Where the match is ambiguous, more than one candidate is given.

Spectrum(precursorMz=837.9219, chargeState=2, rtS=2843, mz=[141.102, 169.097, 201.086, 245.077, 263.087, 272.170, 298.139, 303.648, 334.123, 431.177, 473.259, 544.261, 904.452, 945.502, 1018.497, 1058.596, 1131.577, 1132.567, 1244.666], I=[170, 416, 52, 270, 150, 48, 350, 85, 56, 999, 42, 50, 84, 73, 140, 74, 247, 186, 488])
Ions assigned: 141.102 internal PA-CO | 169.097 internal PA | 201.086 internal AE | 245.077 y2-H2O | 263.087 y2 | 298.139 internal PAE | 334.123 y3 | 431.177 y4 | 544.261 y5 | 904.452 b8 | 1018.497 b9 | 1131.577 b10 | 1132.567 y10-H2O | 1244.666 b11
Suggested sequence: GEPQIEHLNLLPAED
P(correct): 90%
Modified residues: none | Molecular formula: C73H115N19O26 | Monoisotopic mass: 1673.8261 Da | Matched intensity: 92% | Backbone bonds with an ion: 6 of 14 | From protein: Phosphoglycerate mutase (RAM_40945, A0A9R0P5P9) | Location: 181-195 | Precursor neutral mass: 1673.829 Da | Residues the ladder does not order: G1-L8, E14-D15

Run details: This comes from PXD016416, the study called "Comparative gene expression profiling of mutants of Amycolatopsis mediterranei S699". The sample originates from Amycolatopsis mediterranei S699. Conditions of this sample: material: cells. The digest was prepared with trypsin. Tandem mass spectra were obtained on Q Exactive.